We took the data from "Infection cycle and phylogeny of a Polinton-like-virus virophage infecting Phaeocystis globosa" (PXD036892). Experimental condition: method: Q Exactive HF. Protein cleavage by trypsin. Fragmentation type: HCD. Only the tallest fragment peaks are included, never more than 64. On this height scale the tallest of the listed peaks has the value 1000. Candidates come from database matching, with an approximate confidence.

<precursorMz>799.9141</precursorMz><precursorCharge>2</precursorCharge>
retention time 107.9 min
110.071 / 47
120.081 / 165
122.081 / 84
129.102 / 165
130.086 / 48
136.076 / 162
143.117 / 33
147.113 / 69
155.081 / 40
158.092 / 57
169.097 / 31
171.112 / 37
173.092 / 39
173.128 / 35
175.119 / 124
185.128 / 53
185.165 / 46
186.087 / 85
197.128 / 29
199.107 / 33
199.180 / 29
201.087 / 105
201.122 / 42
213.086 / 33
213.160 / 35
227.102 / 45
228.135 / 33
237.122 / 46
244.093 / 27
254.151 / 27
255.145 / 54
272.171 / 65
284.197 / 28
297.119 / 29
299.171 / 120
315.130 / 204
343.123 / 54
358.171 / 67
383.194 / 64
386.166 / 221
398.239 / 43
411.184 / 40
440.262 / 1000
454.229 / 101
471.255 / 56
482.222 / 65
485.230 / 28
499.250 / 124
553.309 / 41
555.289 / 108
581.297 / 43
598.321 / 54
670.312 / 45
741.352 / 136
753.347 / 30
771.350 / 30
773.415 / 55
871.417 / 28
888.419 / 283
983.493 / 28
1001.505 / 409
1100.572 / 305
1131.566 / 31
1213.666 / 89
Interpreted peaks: 175.119 (y_1) | 272.171 (y_2) | 440.262 (y_4) | 555.289 (y_5) | 670.312 (y_6) | 741.352 (y_7) | 888.419 (y_8) | 1001.505 (y_9) | 1100.572 (y_10) | 1213.666 (y_11) | 201.087 (b_2) | 315.130 (b_3) | 386.166 (b_4) | 499.250 (b_5) | 598.321 (b_6) | 158.092 (y_1-NH3) | 255.145 (y_2-NH3) | 983.493 (y_9-H2O) | 297.119 (b_3-H2O) | 482.222 (b_5-NH3) | 581.297 (b_6-NH3) | 173.092 (a_2) | 358.171 (a_4) | 471.255 (a_5) | 169.097 (internal PA) | 185.128 (internal AL) | 185.165 (internal LV-CO) | 186.087 (internal NA) | 213.086 (internal DP) | 213.160 (internal LV) | 244.093 (internal EN) | 284.197 (internal ALV) | 299.171 (internal NAL) | 398.239 (internal NALV) | 120.081 (imm. F)
Peptide matches:
* AENALVLFADDPAPR	0.99
Modifications: none
Elemental formula: C71H111N19O23
Calculated mass: 1597.8100 Da
Error: +2.3 ppm
Explained intensity: 74%
Backbone bonds with an ion: 12 of 14
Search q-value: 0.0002
Order taken from the database: A1-E2, P12-A13